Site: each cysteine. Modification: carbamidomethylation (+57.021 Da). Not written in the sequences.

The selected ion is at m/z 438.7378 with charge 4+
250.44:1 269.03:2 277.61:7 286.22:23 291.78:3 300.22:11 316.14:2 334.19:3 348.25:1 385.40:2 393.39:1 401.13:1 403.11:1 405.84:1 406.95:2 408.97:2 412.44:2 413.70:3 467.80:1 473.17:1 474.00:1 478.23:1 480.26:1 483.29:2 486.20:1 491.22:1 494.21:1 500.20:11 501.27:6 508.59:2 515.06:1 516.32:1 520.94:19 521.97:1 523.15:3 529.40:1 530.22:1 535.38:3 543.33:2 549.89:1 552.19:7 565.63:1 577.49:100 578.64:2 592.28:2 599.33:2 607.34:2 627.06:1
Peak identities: 300.22 -> b5++, 500.20 -> b4+, 520.94 -> y9++, 535.38 -> y5+, 577.49 -> y10++
Suggested sequence: DRNNVITYLKKATSE [confident, 99%]
Mods: none
Monoisotopic mass: 1750.9214 Da
Precursor error: +0.4 ppm
Bonds covered: 4 of 14
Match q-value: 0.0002
Measured neutral mass: 1750.922 Da

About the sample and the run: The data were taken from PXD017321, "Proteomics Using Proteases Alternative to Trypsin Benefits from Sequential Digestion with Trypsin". The material is from Schizosaccharomyces pombe OY26. Conditions of this sample: strain: oy26; material: whole cell lysate; extract: in-gel digest with AspN. Proteins were digested with Asp-N. The spectra come from LTQ Orbitrap Elite, and fragmentation was by CID. The fragment scans are low resolution (about ±0.5 m/z).